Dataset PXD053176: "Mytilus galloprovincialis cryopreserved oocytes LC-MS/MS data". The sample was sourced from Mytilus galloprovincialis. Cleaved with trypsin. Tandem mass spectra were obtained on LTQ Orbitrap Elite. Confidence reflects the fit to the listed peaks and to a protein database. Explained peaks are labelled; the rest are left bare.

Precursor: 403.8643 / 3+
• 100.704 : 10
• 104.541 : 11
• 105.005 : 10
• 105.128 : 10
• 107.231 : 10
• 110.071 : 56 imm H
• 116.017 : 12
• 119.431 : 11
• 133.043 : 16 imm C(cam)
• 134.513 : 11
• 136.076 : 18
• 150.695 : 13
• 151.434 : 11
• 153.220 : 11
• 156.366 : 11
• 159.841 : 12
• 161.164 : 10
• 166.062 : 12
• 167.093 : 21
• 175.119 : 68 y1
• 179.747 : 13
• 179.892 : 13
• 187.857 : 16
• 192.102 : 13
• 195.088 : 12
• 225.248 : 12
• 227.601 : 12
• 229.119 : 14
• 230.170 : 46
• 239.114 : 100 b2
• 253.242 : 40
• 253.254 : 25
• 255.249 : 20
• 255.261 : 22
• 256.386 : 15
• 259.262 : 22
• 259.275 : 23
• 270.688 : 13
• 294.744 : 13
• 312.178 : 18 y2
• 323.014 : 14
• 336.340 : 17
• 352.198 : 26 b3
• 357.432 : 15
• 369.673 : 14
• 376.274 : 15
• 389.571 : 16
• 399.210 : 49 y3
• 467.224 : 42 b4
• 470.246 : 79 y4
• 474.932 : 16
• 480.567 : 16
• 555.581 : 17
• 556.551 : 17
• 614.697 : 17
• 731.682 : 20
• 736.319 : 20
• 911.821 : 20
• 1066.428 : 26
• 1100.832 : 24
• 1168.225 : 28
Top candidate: THIDC(+57.02)IASHR [99%]
PTMs: carbamidomethylation on C5
Monoisotopic mass: 1208.5720 Da
Mass error: -0.8 ppm
Bond coverage: 7 of 9
Source protein: Multifunctional protein CAD (MGAL_10B027327, A0A8B6FPV1)
Observed mass: 1208.571 Da
Residues whose order the peaks leave open: T1-H2, C5-I6